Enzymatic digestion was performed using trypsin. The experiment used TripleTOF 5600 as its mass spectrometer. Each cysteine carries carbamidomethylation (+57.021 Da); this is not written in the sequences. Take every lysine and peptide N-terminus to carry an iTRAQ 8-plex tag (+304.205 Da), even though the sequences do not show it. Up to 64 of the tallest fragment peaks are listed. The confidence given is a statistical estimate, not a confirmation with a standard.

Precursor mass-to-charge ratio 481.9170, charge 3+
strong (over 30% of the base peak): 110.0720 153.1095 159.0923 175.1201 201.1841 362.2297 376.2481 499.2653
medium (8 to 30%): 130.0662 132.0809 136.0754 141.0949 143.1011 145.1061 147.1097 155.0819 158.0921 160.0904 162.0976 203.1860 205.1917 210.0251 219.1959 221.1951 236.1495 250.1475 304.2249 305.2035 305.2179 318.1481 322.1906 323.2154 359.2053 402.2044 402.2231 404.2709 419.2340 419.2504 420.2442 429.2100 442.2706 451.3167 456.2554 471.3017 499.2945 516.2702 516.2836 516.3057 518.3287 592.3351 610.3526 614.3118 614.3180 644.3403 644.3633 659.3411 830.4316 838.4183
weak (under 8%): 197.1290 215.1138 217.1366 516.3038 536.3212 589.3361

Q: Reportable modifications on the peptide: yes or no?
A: No, there is none to report.

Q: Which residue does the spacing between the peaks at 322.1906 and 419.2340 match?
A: The spacing of 97.0434 matches proline (P), whose residue mass is 97.0528.

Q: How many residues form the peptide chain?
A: Length: 10 residues.

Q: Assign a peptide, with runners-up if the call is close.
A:
  GHDWGAPPFR (confidence 99%)

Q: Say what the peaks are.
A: 175.1201 = y(1), 322.1906 = y(2), 419.2340 = y(3), 516.2836 = y(4), 644.3403 = y(6), 830.4316 = y(7), 362.2297 = b(1), 499.2945 = b(2), 250.1475 = b(2)^2, 614.3180 = b(3), 429.2100 = b(5)^2, 158.0921 = y(1)-NH3, 402.2044 = y(3)-NH3, 499.2653 = y(4)-NH3, 471.3017 = a(2), 110.0720 = immonium H, 159.0923 = immonium W

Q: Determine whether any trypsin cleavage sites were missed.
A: Zero missed sites.

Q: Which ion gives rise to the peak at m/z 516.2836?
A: The ion y(4) accounts for m/z 516.2836: the last 4 residues (PPFR), charge 1+.

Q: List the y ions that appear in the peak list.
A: y1, y2, y3, y4, y6 and y7.